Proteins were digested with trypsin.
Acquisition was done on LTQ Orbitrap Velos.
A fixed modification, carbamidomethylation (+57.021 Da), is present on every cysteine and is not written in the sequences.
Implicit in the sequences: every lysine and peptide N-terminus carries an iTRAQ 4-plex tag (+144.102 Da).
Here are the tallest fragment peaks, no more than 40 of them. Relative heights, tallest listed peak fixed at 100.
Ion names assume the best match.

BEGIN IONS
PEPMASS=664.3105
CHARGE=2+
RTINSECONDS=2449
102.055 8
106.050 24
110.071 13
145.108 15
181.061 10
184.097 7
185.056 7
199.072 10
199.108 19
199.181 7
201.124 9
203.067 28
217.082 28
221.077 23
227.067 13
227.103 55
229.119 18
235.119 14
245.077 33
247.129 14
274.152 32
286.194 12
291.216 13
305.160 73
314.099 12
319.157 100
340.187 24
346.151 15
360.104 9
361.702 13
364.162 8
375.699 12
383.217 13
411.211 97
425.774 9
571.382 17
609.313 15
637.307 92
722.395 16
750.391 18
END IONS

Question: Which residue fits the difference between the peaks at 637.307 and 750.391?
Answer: Between the peaks lies a gap of 113.084, matching leucine or isoleucine (L/I), for which the residue mass is 113.084.

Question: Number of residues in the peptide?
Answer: Number of residues: 10.

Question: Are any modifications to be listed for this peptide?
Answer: Negative.

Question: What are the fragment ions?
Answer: 106.050: y1 +S, 221.077: y2 +D, 274.152: b1 +E, 411.211: b2 +H, 637.307: b4 +PE, 750.391: b5 +I, 375.699: b5++, 203.067: y2-H2O, 383.217: a2, 609.313: a4, 722.395: a5, 340.187: internal PEI, 346.151: internal HPE-H2O, 360.104: internal DED, 364.162: internal HPE, 102.055: Imm-E, 110.071: Imm-H, 145.108: cleaved tag

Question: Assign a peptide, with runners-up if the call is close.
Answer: EHPEILDEDS
Assignment confidence: confident, 99%

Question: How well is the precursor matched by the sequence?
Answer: The expected m/z is 664.3103, making the error +0.2 ppm.

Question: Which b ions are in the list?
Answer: b1, b2, b4 and b5.

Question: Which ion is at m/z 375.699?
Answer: Ion b5++ is the peak at m/z 375.699: the first 5 residues (EHPEI), charge 2+.